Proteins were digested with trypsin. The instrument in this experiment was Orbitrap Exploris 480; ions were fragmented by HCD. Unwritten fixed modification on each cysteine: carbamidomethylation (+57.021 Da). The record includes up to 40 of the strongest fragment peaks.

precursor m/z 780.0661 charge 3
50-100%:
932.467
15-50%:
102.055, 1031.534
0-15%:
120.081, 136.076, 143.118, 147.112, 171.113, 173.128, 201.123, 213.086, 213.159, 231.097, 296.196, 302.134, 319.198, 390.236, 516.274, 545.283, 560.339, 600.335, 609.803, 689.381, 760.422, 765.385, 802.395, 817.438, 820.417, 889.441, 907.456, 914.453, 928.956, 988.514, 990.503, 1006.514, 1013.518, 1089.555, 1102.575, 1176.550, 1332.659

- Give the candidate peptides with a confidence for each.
  VTLTNAGYSVTEAVN(deam)GAEGLATAK
Conf.: 0.99

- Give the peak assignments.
  932.467 y10, 1031.534 y11, 102.055 immonium E, 817.438 y9, 1102.575 y12, 201.123 b2, 560.339 y6, 802.395 b8-H2O, 889.441 b9-H2O, 231.097 int(TE), 689.381 y7, 760.422 y8, 820.417 b8, 302.134 int(TEA), 516.274 y11^2+, 1089.555 b11-H2O, 296.196 b3-H2O, 914.453 y10-H2O, 143.118 int(AV-CO), 213.086 int(TE-H2O), 390.236 y4, 147.112 y1, 988.514 b10-H2O, 136.076 immonium Y, 1006.514 b10, 600.335 b6, 907.456 b9, 173.128 a2, 171.113 int(AV), 1013.518 y11-H2O, 1332.659 y14, 319.198 y3

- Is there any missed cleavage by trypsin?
  Zero missed sites.

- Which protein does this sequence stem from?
  CheY3-response regulator of secondary chemotaxis operon (cheY3, Q1MC06, Rhizobium johnstonii), residues 20 to 43 (shared; other genes: 6).

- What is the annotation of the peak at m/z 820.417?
  m/z 820.417 is b8: the first 8 residues (VTLTNAGY), charge 1+.

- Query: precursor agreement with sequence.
  The calculated m/z comes out at 780.0639, for an error of +2.8 ppm.